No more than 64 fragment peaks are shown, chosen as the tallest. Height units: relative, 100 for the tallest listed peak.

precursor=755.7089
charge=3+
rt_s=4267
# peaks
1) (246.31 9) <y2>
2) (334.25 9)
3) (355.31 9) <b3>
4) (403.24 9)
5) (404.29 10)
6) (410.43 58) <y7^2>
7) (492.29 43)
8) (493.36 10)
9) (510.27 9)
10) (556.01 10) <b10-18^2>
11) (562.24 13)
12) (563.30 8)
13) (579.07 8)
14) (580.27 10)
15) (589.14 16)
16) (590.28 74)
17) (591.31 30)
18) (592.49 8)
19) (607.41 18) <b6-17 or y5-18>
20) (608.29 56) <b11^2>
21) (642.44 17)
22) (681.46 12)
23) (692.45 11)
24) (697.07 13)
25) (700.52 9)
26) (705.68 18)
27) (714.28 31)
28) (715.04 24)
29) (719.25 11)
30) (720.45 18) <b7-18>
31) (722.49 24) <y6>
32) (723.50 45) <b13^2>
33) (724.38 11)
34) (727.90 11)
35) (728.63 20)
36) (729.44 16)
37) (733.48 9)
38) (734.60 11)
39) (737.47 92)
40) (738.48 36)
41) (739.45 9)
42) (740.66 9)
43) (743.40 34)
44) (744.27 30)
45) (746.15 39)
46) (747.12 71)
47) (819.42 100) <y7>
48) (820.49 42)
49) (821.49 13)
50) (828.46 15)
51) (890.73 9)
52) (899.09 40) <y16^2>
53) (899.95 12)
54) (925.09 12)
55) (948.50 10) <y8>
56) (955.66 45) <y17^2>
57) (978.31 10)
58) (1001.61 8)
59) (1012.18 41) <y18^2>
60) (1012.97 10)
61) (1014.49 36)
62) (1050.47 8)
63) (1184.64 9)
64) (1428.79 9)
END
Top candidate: QLIIGVNKM[Oxidation]DSTEPPYSEAR picked at isotope +1
Match confidence: 0.65
Not ruled out: Q[Deamidated]LIIGVNKM[Oxidation]DSTEPPYSEAR (0.05); QLIIGVN[Deamidated]KM[Oxidation]DSTEPPYSEAR (0.05)

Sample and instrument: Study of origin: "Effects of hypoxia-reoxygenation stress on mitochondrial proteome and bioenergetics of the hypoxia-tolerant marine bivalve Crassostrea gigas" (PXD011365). Derived from Magallana gigas. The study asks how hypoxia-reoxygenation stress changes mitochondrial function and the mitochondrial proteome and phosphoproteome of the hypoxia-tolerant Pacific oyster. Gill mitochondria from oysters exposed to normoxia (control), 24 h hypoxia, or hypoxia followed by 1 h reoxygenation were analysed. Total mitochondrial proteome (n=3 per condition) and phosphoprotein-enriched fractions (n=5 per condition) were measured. Experimental condition: material: gill mitochondria; extract: phosphoprotein-enriched mitochondrial proteins. Protease used: trypsin. The technique used to fragment the peptides was CID. Fragment m/z values are accurate only to about 0.5.